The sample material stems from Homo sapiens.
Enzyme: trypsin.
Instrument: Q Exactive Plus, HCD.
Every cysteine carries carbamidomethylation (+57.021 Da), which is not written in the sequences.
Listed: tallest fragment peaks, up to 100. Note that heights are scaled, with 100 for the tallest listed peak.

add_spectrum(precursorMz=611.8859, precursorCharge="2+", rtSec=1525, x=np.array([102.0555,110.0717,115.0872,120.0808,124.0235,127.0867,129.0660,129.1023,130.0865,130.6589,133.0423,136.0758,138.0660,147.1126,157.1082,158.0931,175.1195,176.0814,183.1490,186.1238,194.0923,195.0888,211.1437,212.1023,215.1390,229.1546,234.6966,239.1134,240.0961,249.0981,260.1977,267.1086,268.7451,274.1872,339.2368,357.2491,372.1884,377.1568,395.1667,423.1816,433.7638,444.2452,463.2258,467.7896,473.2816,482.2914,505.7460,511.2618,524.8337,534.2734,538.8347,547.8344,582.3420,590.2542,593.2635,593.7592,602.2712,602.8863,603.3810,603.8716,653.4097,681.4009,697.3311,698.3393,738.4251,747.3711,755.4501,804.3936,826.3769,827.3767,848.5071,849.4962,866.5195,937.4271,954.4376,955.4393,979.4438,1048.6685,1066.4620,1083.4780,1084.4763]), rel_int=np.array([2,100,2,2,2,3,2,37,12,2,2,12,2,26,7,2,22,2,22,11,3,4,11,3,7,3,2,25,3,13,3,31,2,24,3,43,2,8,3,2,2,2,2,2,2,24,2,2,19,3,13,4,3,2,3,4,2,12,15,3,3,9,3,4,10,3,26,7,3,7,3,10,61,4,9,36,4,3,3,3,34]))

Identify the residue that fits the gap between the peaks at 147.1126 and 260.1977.
Observed difference: 113.0851. Matching residue: leucine or isoleucine (L/I). Residue mass: 113.0841.

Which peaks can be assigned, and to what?
y1 +K: 147.1126
y2 +I: 260.1977
y3 +P: 357.2491
b6: 582.3420
b7 +V: 681.4009
b8 +G: 738.4251
b9 +K: 866.5195
b9 2+: 433.7638
b10 2+ +P: 482.2914
b11 2+ +I: 538.8347
y1-H2O: 129.1023
y1-NH3: 130.0865
y3-H2O: 339.2368
y11-H2O 2+: 524.8337
b9-H2O: 848.5071
b9-NH3: 849.4962
b10-H2O 2+: 473.2816
a7: 653.4097
parent-H2O 2+: 602.8863

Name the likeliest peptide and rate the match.
RPGIGTVGKPIK
Match probability: 0.99
Looks chimeric with: HEQEYMEVR/2 at m/z 610.77, with y1 175.1195, b2 267.1086, y2 274.1872, b3 395.1667, y4 534.2734, y5 697.3311, y6 826.3769, y7 954.4376, y8 1083.4780